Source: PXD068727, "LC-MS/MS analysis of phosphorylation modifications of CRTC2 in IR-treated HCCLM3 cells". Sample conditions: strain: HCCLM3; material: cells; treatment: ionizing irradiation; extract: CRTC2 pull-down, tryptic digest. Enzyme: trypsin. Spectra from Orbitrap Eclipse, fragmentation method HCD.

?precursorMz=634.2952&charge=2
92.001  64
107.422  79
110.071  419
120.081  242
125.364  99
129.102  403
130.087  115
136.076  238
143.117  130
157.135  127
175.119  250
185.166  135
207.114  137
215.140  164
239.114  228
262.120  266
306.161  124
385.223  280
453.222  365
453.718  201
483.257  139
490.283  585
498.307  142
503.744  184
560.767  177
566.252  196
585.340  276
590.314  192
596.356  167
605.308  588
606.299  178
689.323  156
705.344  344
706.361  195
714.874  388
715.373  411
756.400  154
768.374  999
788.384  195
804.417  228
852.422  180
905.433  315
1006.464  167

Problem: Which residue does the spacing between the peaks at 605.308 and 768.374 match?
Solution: The difference is 163.066, which corresponds to tyrosine (Y), residue mass 163.063.

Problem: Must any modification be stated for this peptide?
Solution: Nope.

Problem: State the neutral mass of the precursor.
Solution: From (m/z − 1.00728) × 2 we get 1266.576 Da.

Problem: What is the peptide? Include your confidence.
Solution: FNTHYDAIMR, 90%

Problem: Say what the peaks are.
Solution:
110.071: immonium H
120.081: immonium F
136.076: immonium Y
175.119: y1
239.114: internal TH
262.120: b2
306.161: y2
453.222: y7(2+)
490.283: y4
503.744: y8(2+)
560.767: y9(2+)
605.308: y5
768.374: y6
905.433: y7

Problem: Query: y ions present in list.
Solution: y1, y2, y4, y5, y6, y7, y8 and y9.